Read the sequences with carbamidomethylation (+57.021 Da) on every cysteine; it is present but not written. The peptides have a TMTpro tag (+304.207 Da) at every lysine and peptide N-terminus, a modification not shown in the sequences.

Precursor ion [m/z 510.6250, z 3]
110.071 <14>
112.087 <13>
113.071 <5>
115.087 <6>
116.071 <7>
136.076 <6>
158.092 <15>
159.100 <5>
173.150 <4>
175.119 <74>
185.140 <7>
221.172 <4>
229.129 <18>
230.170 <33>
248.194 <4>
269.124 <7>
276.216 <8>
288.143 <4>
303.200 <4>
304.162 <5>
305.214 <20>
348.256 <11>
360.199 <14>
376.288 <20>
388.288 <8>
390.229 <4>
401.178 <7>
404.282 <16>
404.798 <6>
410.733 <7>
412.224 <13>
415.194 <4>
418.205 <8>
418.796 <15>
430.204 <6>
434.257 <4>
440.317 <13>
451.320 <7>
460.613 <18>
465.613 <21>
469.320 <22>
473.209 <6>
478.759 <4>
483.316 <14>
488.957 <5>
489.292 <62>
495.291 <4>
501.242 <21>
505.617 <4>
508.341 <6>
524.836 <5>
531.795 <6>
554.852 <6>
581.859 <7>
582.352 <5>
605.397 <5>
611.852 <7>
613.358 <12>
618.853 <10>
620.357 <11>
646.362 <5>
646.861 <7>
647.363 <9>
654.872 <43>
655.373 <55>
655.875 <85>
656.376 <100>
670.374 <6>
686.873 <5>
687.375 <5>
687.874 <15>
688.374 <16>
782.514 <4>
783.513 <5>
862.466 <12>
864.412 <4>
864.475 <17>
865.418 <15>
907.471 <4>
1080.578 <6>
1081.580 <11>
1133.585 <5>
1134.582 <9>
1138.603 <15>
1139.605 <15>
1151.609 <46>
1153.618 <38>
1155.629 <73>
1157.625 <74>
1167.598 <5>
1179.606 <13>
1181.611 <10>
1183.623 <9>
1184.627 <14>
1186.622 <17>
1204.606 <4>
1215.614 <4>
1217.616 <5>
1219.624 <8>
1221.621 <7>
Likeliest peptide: VKEM[Oxidation]NER
Probability correct: 90%
Mods: oxidation on M4
Formula: C52[13C]14H114N14[15N]4O20S
Theoretical neutral mass: 1528.8529 Da
Intensity explained: 20%
Bonds covered: 6 of 6
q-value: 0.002
Neutral mass: 1528.853 Da
Peak identities: y(1) = 175.119, y(2) = 304.162, y(3) = 418.205, b(1) = 404.282, b(2)++ = 418.796, b(3)++ = 483.316, y(1)-NH3 = 158.092, y(3)-NH3 = 401.178, y(4)-CH4SO = 501.242, a(1) = 376.288, precursor-CH4SO+++ = 489.292, immonium R-NH3 = 112.087, whole tag = 305.214

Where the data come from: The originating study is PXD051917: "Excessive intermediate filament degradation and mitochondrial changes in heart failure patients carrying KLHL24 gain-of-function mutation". Organism: Homo sapiens. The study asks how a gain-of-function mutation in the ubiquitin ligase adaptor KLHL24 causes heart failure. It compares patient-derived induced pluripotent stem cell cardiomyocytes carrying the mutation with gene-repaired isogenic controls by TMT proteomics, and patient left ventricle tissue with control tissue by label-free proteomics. Proteins were cut into peptides with trypsin. The instrument in this experiment was Orbitrap Exploris 480; ions were fragmented by HCD.